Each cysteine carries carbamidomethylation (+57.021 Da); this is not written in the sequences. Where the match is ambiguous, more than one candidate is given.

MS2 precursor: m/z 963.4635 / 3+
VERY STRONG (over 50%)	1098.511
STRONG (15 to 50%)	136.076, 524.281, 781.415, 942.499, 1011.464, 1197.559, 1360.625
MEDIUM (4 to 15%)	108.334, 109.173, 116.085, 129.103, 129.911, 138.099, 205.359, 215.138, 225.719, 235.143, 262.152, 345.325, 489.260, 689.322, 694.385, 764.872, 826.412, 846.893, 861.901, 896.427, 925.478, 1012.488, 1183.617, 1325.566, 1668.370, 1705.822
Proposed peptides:
1) GPSGLGFNIVGGTDQQYVSN[Deamidated]DSGIYVSR 0.90
Modifications: deamidation on N20
Molecular formula: C125H190N34O45
Error: +2.2 ppm
Matched intensity: 70%
Bond coverage: 10 of 27
Neutral mass: 2887.369 Da
Fragment ions:
136.076  imm(Y)
262.152  y(2)+
524.281  y(4)+
694.385  y(6)+
781.415  y(7)+
826.412  b(9)-NH3+
896.427  y(8)+
925.478  b(10)-NH3+
942.499  b(10)+
1011.464  y(9)+
1098.511  y(10)+
1197.559  y(11)+
1360.625  y(12)+

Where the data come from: The sample derives from Homo sapiens. The sample: fraction: 09. The sample was digested using trypsin. Fragment ions were generated by HCD.